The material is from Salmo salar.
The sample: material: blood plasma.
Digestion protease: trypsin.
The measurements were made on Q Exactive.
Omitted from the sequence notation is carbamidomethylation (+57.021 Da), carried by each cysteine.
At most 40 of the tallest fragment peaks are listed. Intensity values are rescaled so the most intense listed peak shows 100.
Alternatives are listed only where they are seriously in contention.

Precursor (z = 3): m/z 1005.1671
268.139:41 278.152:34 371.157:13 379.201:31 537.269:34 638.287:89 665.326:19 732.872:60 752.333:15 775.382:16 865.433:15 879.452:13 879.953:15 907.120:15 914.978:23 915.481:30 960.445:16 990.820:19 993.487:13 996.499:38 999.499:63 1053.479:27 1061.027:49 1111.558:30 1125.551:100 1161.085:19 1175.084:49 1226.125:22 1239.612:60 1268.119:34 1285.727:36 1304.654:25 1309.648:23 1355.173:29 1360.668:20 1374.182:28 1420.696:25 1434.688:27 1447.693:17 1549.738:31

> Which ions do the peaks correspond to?
278.152 is y2 +MK | 379.201 is y3 +T | 537.269 is y5 +GT | 665.326 is y6 +Q | 1549.738 is y14 | 775.382 is y14(2+) | 268.139 is b2 +[-17.0265]-QR | 638.287 is b6 | 752.333 is b7 +N | 1053.479 is b10 +IMG | 732.872 is b14(2+) | 879.452 is b17(2+) +PPV | 914.978 is b18(2+) +A | 996.499 is b19(2+) +Y | 1061.027 is b20(2+) +E | 1125.551 is b21(2+) +E | 1175.084 is b22(2+) +V | 1434.688 is y13-H2O | 879.953 is y16-H2O(2+) | 1447.693 is b14-NH3 | 1309.648 is b25-NH3(2+) | 999.499 is parent-NH3(3+) | 371.157 is int. PTGD | 915.481 is b18(2+) isotope

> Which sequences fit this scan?
[-17.0265]-QRPTGDNIMGIAARPPVAYEEVQGTTMK
Match confidence: firm

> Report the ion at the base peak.
m/z 1125.551 is due to b21(2+), that is, the first 21 residues (QRPTGDNIMGIAARPPVAYEE), charge 2+.